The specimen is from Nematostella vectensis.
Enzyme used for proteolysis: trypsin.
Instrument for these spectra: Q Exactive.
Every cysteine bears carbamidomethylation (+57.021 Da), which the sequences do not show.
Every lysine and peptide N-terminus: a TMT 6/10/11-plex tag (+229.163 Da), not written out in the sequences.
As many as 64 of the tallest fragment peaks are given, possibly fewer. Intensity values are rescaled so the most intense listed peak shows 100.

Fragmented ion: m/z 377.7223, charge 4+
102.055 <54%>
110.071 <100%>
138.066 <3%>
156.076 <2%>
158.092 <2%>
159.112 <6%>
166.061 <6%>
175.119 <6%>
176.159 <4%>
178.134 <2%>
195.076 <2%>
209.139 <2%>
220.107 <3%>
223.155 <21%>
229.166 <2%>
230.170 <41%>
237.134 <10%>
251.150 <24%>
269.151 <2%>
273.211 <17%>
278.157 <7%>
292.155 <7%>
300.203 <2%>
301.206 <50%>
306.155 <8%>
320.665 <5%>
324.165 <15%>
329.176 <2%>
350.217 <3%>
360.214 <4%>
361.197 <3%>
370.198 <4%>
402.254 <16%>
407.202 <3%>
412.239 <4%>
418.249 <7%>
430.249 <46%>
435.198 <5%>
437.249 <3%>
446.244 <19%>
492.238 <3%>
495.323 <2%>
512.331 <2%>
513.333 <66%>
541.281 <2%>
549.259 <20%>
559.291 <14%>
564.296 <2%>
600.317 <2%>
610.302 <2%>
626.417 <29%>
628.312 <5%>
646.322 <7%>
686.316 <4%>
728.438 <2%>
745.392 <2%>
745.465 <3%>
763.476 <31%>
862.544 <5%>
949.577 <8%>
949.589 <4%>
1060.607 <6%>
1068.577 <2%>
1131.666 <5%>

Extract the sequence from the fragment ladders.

With m/z 377.7223 and charge 4+, the precursor has a neutral mass of 1506.860 Da.

The y series goes from the C-terminus, and its starting value is water plus a proton (19.018):
y2 513.333: +494.315 = a gap that fits H + K(+229.16) (order open)
y3 626.417: +113.084 = L/I
y4 763.476: +137.059 = H
y5 862.544: +99.068 = V
y6 949.577: +87.033 = S
MH+ - last y ion: 558.29 = an open gap

The b series is read from the N-terminus and starts from a proton (1.007):
b1 301.206: +300.199 = A with the terminal +229.16
b2 430.249: +129.043 = E
b3 559.291: +129.042 = E
b4 646.322: +87.031 = S
b5 745.392: +99.070 = V

Sequence with mass gaps: AEESVHL<494.315>. Read L as L or I.

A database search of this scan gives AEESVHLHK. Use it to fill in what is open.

HK[TMT6plex] weighs 494.317, for the gap of 494.315.
Its calculated mass is 1506.856 Da, and the precursor gives 1506.860.

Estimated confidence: 0.99
Peak labels: immonium E 102.055, immonium H 110.071, VH-CO internal 209.139, HL-CO internal 223.155, whole tag 230.170, VH internal 237.134, HL internal 251.150, a1+ 273.211, b1+ 301.206, SVH-H2O internal 306.155, SVH internal 324.165, VHL internal 350.217, y7+++ 360.214, a2+ 402.254, b2-H2O+ 412.239, b2+ 430.249, SVHL internal 437.249, y2-H2O+ 495.323, y2+ 513.333, b3-H2O+ 541.281, b3+ 559.291, y3+ 626.417, b4-H2O+ 628.312, b4+ 646.322, b5+ 745.392, y4-H2O+ 745.465, y4+ 763.476, y5+ 862.544, y6+ 949.577, y7-H2O+ 1060.607